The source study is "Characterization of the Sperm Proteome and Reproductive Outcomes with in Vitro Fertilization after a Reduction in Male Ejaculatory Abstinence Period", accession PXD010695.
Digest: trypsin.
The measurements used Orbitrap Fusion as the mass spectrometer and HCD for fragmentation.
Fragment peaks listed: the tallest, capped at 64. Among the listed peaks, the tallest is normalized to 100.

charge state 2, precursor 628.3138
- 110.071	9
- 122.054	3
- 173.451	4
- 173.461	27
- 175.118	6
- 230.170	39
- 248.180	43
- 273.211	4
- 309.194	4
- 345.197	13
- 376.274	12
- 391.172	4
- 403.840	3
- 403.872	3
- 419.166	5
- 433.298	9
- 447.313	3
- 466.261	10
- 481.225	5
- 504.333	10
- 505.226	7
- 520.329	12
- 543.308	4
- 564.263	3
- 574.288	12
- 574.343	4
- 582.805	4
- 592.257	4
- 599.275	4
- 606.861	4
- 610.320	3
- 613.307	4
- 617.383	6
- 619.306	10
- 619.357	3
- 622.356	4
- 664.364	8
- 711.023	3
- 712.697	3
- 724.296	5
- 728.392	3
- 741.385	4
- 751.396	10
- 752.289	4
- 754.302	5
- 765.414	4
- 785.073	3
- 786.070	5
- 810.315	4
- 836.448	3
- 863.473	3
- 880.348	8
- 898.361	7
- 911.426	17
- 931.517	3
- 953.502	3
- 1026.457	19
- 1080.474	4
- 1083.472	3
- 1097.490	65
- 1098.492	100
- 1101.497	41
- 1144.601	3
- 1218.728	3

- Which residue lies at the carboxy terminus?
  Lysine, K.

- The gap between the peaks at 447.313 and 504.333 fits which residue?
  The distance between the peaks is 57.020, which fits the residue mass of glycine (G), 57.021.

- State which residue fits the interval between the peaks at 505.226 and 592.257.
  The spacing comes out at 87.031. That corresponds to serine (S), residue mass 87.032.

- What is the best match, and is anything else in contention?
  (tmt)-DC(cam)SC(cam)GAK(tmt), probability 99%

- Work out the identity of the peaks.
  376.274 = y1 | 447.313 = y2 | 504.333 = y3 | 664.364 = y4 | 751.396 = y5 | 911.426 = y6 | 345.197 = b1 | 505.226 = b2 | 592.257 = b3 | 752.289 = b4 | 880.348 = b6 | 564.263 = a3 | 724.296 = a4 | 619.306 = precursor-H2O^2+ | 230.170 = intact tag

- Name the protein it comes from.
  Disintegrin and metalloproteinase domain-containing protein 9 (ADAM9, Q13443), residues 362 to 368.